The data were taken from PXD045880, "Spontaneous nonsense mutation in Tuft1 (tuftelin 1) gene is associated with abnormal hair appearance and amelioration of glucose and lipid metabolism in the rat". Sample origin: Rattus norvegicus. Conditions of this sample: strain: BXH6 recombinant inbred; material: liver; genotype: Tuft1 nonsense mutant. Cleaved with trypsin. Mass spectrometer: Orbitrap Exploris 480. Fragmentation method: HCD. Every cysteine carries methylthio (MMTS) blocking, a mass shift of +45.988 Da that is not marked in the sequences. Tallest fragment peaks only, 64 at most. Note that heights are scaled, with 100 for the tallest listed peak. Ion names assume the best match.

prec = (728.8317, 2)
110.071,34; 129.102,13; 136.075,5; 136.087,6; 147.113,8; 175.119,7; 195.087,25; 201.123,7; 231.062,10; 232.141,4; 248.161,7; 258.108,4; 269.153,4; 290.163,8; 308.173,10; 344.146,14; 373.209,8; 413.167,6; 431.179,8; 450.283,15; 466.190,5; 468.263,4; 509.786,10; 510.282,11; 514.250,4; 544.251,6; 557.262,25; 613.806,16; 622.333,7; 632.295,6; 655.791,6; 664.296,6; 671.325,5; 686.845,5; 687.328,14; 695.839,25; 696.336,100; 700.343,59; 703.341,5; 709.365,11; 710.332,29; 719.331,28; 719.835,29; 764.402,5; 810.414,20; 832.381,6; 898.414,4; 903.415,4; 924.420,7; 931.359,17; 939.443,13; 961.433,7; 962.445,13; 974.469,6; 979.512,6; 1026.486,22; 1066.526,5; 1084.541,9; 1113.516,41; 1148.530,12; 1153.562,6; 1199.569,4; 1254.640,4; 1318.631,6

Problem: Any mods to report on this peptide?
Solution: No modification to report.

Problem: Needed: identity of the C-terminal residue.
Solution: Lysine (K)

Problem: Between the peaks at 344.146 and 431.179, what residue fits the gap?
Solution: Observed difference: 87.033. Matching residue: serine (S). Residue mass: 87.032.

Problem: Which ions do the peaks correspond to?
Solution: 147.113 -> y1 +K, 450.283 -> y3 +FR, 622.333 -> y5 +GD, 709.365 -> y6 +S, 810.414 -> y7 +T, 939.443 -> y8 +E, 1026.486 -> y9 +S, 1113.516 -> y10 +S, 557.262 -> y10²⁺, 613.806 -> y11²⁺ +I, 671.325 -> y12²⁺ +D, 231.062 -> b2 +DD, 344.146 -> b3 +I, 431.179 -> b4 +S, 129.102 -> y1-H2O, 413.167 -> b4-H2O, 719.835 -> parent-H2O²⁺

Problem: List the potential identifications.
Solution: DDISSETSGDFRK [confident, 99%]

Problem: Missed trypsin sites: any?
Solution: 1, C-terminal to R12.

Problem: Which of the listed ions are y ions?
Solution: y1, y3, y5, y6, y7, y8, y9, y10, y11 and y12.

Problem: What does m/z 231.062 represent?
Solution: m/z 231.062 represents b2, namely the first 2 residues (DD), charge 1+.